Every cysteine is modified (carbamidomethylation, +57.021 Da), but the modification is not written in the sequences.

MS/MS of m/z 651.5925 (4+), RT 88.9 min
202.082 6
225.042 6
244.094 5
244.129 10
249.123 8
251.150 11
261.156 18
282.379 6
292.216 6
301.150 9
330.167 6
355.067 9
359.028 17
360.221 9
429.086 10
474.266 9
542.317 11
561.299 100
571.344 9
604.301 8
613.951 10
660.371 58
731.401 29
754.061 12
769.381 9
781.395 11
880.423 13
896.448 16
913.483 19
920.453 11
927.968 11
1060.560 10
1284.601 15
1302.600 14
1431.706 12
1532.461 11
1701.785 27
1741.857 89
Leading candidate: ETLDEEKQTDLKLTDLAVSNVNK (fairly high)
Modifications: none
Molecular formula: C110H187N29O43
Theoretical neutral mass: 2602.3338 Da
Assignments:
- SN internal, 202.08
- y2-NH3, 244.13
- y2, 261.16
- VSN internal, 301.15
- TLD internal, 330.17
- y3, 360.22
- y4, 474.27
- y5, 561.30
- y6, 660.37
- y7, 731.40
- y20^3, 754.06
- b15^2, 880.42
- b16-H2O^2, 927.97
- y10, 1060.56
- b11-H2O, 1284.60
- b11, 1302.60
- b15-H2O, 1741.86

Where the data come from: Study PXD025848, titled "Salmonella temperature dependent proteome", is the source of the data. The biological source of the sample is Salmonella enterica subsp. enterica serovar Typhimurium str. 14028S. The sample: strain: 14028s (NCTC 12023); genotype: wild type; material: whole cell lysate; treatment: growth temperature 20 °C; medium: LB medium. The peptides result from digestion with trypsin. Instrument = Q Exactive.